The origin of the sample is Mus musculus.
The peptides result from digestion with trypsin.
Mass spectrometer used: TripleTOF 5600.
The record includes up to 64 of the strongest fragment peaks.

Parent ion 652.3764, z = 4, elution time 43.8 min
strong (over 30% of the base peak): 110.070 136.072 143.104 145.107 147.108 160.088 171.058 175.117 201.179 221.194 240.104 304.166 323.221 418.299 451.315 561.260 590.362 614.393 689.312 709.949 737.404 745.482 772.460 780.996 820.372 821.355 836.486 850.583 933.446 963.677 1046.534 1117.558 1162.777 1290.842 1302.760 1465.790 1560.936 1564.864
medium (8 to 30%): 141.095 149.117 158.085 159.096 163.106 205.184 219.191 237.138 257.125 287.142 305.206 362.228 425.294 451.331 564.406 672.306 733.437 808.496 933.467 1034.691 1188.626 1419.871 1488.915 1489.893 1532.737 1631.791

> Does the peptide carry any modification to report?
Yes, it has an iTRAQ 8-plex tag on the N-terminus and an iTRAQ 8-plex tag on K2.

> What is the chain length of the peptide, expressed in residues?
Residue count: 17.

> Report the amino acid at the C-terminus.
Arginine [R].

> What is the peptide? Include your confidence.
[iTRAQ8plex]-LK[iTRAQ8plex]LAQQQAALLMQQEER
Posterior probability: 99%
Competing matches: none

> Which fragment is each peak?
y(1) at 175.117; y(2) at 304.166; b(1) at 418.299; y(4) at 561.260; y(5)-17 at 672.306; y(5) at 689.312; b(7)^2 at 709.949; b(8)^2 at 745.482; b(9)-17^2 at 772.460; b(9)^2 at 780.996; y(6) at 820.372; b(2) at 850.583; y(7) at 933.446; b(3) at 963.677; y(8) at 1046.534; y(9) at 1117.558; b(5) at 1162.777; y(10) at 1188.626; b(6) at 1290.842

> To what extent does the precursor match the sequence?
The calculated m/z comes out at 652.3782, for an error of -2.7 ppm.

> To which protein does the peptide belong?
Splicing factor 3B subunit 2 (Sf3b2, Q3UJB0), residues 147 to 163.